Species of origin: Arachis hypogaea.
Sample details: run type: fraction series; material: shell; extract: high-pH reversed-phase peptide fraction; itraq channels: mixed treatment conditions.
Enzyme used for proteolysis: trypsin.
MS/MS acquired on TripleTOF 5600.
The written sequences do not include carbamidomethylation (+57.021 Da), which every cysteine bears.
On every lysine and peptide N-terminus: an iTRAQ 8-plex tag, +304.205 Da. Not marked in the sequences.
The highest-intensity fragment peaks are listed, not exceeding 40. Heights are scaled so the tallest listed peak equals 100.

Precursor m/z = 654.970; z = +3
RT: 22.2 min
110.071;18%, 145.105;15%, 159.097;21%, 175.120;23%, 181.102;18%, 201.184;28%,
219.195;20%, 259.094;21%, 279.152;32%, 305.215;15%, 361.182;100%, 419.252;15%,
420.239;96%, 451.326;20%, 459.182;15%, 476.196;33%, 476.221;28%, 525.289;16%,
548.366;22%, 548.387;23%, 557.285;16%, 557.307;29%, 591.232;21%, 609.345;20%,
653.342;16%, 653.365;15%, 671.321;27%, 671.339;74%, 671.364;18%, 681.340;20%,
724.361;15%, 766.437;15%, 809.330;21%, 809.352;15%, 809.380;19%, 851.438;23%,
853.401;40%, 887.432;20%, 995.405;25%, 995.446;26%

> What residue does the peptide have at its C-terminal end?
Arginine (R)

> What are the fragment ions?
175.120 = y1 +R, 361.182 = y3 +GE, 591.232 = y5 +DN(+0.98), 809.352 = y7 +FA, 995.405 = y8 +W, 420.239 = b1 +D, 557.307 = b2 +H, 279.152 = b2^2+, 671.339 = b3 +N, 459.182 = y4-17, 653.342 = b3-18, 851.438 = b5-18, 110.071 = immonium H, 305.215 = tag ion

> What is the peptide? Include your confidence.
{"DHNPTVWFADN(+0.98)GER": 0.99}

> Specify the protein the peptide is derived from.
Eukaryotic translation initiation factor 3 subunit I (Ahy_B03g061977, A0A444ZSN4), residues 31 to 44.

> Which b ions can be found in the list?
b1, b2 and b3.

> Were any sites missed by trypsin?
Missed sites: 0.

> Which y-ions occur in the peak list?
y1, y3, y5, y7 and y8.